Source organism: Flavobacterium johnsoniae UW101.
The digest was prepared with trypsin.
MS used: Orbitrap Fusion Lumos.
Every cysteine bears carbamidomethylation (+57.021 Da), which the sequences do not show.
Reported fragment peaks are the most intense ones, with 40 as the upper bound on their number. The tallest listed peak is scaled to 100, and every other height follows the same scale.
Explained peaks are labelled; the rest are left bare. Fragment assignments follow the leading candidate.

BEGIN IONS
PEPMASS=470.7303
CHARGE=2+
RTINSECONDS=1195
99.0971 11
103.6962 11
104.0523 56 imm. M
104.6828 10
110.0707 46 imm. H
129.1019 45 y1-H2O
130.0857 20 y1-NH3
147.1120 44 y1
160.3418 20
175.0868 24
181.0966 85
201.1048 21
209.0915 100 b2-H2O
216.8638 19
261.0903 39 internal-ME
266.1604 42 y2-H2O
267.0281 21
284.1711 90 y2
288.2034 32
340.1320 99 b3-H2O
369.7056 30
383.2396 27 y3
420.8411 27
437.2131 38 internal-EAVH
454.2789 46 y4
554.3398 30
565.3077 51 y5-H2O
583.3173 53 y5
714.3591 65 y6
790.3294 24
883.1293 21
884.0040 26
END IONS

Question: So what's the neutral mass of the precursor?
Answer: The expression (m/z − 1.00728) × 2 evaluates to 939.446 Da.

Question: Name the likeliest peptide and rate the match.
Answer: EPMEAVHK (prob. 99%)

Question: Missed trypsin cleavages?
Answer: Zero.

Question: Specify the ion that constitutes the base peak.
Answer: The ion b2-H2O gives the peak at m/z 209.0915; it corresponds to the first 2 residues (EP), charge 1+ after loss of water.

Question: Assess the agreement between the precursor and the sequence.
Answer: Error in ppm: -2.5 (calculated m/z 470.7315).

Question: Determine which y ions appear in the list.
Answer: y1, y2, y3, y4, y5 and y6.